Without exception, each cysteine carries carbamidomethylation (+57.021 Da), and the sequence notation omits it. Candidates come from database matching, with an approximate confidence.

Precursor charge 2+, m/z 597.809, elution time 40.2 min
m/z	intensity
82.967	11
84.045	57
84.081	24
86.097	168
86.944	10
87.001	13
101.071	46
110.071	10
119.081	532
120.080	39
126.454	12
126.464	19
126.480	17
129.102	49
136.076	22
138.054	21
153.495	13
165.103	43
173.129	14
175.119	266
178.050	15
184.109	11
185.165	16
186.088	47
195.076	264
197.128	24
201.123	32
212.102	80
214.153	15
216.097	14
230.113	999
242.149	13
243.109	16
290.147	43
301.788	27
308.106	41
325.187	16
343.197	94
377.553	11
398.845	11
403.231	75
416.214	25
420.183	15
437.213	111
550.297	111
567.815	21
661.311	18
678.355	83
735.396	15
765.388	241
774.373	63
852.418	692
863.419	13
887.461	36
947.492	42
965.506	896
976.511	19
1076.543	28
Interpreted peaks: [(175.119, "y(1)"), (290.147, "y(2)"), (437.213, "y(3)"), (550.297, "y(4)"), (678.355, "y(5)"), (765.388, "y(6)"), (852.418, "y(7)"), (965.506, "y(8)"), (230.113, "b(2)"), (343.197, "b(3)"), (420.183, "y(3)-NH3"), (947.492, "y(8)-H2O"), (1076.543, "y(9)-NH3"), (212.102, "b(2)-H2O"), (325.187, "b(3)-H2O"), (887.461, "b(8)-H2O"), (173.129, "LS-CO internal"), (201.123, "LS internal"), (214.153, "QL-CO internal"), (216.097, "SQ internal"), (242.149, "QL internal"), (416.214, "QLSS internal"), (84.045, "immonium Q-NH3"), (86.097, "immonium L/I"), (101.071, "immonium Q"), (120.080, "immonium F")]
Top hit: TQLSSQIFDR
Confidence in the match: 99%
Modified residues: none
Elemental formula: C51H83N15O18
Share of listed intensity explained: 74%
Bond coverage: 8 of 9
Protein: NAD-dependent epimerase/dehydratase domain-containing protein (SMACR_00540, A0A8S9A1T6)
Location: 218-227
Organism: Sordaria macrospora
Precursor neutral mass: 1193.603 Da
Order not shown by the fragments: T1-Q2

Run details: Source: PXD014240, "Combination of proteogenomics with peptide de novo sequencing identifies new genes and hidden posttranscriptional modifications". This one is from Sordaria macrospora. Proteins were subjected to digestion with trypsin.